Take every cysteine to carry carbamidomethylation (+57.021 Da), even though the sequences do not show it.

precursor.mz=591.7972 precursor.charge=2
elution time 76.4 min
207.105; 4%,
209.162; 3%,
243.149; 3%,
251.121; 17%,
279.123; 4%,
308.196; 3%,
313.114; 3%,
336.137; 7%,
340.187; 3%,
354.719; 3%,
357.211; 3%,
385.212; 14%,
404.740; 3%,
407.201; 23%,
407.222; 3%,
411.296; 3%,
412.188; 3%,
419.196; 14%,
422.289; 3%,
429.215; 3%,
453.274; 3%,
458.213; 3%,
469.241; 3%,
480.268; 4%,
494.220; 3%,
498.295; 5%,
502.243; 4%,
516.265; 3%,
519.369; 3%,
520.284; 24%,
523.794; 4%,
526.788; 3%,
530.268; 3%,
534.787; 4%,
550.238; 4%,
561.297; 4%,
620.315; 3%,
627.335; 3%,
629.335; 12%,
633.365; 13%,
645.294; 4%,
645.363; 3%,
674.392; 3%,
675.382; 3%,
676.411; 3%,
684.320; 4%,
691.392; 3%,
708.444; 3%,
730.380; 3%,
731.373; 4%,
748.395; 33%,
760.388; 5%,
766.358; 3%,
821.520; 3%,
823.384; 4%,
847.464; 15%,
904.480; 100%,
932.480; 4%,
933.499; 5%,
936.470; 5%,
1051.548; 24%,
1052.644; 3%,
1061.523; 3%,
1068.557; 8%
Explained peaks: 407.201 y3, 520.284 y4, 633.365 y5, 748.395 y6, 847.464 y7, 904.480 y8, 1051.548 y9, 279.123 b2, 336.137 b3, 550.238 b5, 730.380 y6-H2O, 731.373 y6-NH3, 251.121 a2, 385.212 internal-GVDI, 419.196 internal-FGVD
ID: MFGVDILMEK - low, 50% / MFGVDIIMEK - low, 50%

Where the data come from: The sample comes from Adineta vaga. Experimental condition: material: whole animal soluble protein extract. Digestion of the proteins employed trypsin. Source instrument: timsTOF Pro.